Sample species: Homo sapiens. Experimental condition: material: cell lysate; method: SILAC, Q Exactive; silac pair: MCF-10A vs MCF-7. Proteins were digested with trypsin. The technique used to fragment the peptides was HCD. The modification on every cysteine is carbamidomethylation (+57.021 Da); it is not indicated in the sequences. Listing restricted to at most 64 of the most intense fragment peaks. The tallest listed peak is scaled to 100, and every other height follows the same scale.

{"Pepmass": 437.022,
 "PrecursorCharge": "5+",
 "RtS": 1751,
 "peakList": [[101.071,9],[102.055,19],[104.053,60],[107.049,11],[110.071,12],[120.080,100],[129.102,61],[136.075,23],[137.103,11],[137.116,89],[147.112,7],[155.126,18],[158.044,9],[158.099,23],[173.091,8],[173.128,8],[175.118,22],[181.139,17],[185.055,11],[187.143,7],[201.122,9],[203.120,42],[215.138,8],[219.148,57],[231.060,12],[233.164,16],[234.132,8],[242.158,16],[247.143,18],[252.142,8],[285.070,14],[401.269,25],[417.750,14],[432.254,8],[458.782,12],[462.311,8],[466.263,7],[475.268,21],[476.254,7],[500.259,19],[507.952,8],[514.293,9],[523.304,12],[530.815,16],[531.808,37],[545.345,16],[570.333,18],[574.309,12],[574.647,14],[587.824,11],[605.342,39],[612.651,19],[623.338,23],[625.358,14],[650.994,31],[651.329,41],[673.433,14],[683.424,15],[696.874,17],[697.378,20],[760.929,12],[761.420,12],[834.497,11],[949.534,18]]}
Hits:
1) MVN[+0.9840]DAEKFAEEDKKLKER (very strong)
Formula: C93H153N25O33S | Matched intensity: 42% | Backbone bonds with an ion: 14 of 17 | Organism: Homo sapiens | Precursor neutral mass: 2180.074 Da | Residues whose order the peaks leave open: M1-V2, A5-E6, K16-E17
Fragment ions:
- F immonium, 120.080
- M immonium, 104.053
- a2+, 203.120
- y16+++ iso1, 651.329
- y16+++, 650.994
- y6++, 401.269
- y10++, 623.338
- y1+, 175.118
- y11++ iso1, 697.378
- E immonium, 102.055
- y15+++, 612.651
- y11++, 696.874
- y4+, 545.345
- y5+, 673.433
- y14+++ iso1, 574.647
- y8++, 523.304
- y12++, 760.929
- y14+++, 574.309
- y7++, 458.782
- y9++, 587.824
- y8-H2O++, 514.293
- y3+, 432.254